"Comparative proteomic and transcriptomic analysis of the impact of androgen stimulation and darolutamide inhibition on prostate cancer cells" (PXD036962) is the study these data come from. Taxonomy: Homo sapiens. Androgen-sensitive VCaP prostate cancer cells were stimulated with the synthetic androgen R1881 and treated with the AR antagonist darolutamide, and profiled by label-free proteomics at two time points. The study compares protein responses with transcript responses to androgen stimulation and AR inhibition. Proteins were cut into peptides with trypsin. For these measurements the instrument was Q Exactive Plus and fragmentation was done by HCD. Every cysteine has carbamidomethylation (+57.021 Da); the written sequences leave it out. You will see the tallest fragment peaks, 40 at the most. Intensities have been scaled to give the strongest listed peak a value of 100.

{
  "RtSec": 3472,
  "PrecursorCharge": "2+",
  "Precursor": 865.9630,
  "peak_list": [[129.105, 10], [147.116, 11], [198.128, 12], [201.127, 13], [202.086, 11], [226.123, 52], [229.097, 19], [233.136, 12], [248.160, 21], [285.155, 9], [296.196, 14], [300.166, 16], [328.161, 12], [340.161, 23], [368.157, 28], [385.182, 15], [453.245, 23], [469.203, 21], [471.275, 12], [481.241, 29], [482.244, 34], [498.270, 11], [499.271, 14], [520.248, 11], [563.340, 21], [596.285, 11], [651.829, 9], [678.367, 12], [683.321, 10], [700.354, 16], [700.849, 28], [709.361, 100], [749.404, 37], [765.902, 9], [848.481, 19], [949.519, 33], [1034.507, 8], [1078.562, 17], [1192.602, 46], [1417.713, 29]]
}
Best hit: LSLPQNETVADTTLTK (0.99)
Mods: none; Elemental formula: C74H127N19O28; Precursor error: +1.0 ppm; Matched intensity: 55%; Bonds covered: 9 of 15; Precursor neutral mass: 1729.911 Da; Residues the ladder does not order: L1-S2, P4-Q5, T8-V9, T12-L14, T15-K16
Annotation: [(248.160, "y2"), (563.340, "y5"), (678.367, "y6"), (749.404, "y7"), (949.519, "y9"), (1078.562, "y10"), (1192.602, "y11"), (1417.713, "y13"), (709.361, "y13++"), (765.902, "y14++"), (651.829, "y12-H2O++"), (700.354, "y13-H2O++"), (700.849, "y13-NH3++"), (296.196, "b3-H2O"), (340.161, "int(PQN)"), (453.245, "int(LPQN)"), (469.203, "int(PQNE)")]